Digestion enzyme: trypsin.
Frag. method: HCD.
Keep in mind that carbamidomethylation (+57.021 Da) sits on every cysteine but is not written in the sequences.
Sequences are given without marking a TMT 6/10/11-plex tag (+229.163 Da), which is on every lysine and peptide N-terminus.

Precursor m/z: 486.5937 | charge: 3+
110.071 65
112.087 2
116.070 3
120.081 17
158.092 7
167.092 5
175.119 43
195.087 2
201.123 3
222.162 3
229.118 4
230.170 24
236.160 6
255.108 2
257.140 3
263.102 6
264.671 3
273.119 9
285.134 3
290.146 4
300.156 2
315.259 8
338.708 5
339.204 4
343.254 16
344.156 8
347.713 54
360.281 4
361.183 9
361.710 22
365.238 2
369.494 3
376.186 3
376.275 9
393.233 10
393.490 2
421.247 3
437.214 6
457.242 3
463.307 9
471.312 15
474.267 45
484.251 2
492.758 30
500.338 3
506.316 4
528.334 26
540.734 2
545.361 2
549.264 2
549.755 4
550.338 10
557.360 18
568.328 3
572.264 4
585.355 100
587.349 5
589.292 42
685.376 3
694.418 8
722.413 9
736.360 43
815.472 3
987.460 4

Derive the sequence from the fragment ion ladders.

The precursor, m/z 486.5937 with charge state 3+, has neutral mass 1456.759 Da.

Beginning at water plus a proton (19.018), read the y ions from the C-terminus:
y1 175.119: +156.101 = R
y2 290.146: +115.027 = D
y3 361.183: +71.037 = A
y4 474.267: +113.084 = L/I
y5 589.292: +115.025 = D
y6 736.360: +147.068 = F
y(n) 987.460: +251.100 = a gap that may be H + N (this step gives no order)
MH+ - last y ion: 470.31 = a gap that may be L/I + Q, after taking off the terminal +229.16 (this step gives no order)

b ions, from the N-terminus, starting at a proton (1.007):
b1 343.254: +342.247 = L/I with the terminal +229.16
b2 471.312: +128.058 = Q
b3 528.334: +57.022 = G
b4 585.355: +57.021 = G
b5 722.413: +137.058 = H

The peptide LQGGHFDLADR is the match, with a theoretical mass of 1456.763 Da. Note that the steps do not separate L from I.

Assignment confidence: 0.99
Fragment assignments: imm(H) (110.071); imm(R-NH3) (112.087); imm(F) (120.081); y(1)-NH3 (158.092); internal GH-CO (167.092); y(1) (175.119); internal GH (195.087); internal DL-CO (201.123); internal DL (229.118); tag ion (230.170); internal HF-CO (257.140); internal FD (263.102); y(2)-NH3 (273.119); internal HF (285.134); y(2) (290.146); internal DLA (300.156); a(1) (315.259); b(1) (343.254); y(3)-NH3 (344.156); y(3) (361.183); b(5)++ (361.710); internal FDL (376.186); y(7)++ (437.214); y(4)-NH3 (457.242); b(2) (471.312); y(4) (474.267); b(7)++ (492.758); a(3) (500.338); b(3) (528.334); y(10)-H2O++ (549.264); y(10)-NH3++ (549.755); a(4) (557.360); b(4)-NH3 (568.328); y(5)-NH3 (572.264); b(4) (585.355); y(5) (589.292); a(5) (694.418); b(5) (722.413); y(6) (736.360); y(9) (987.460)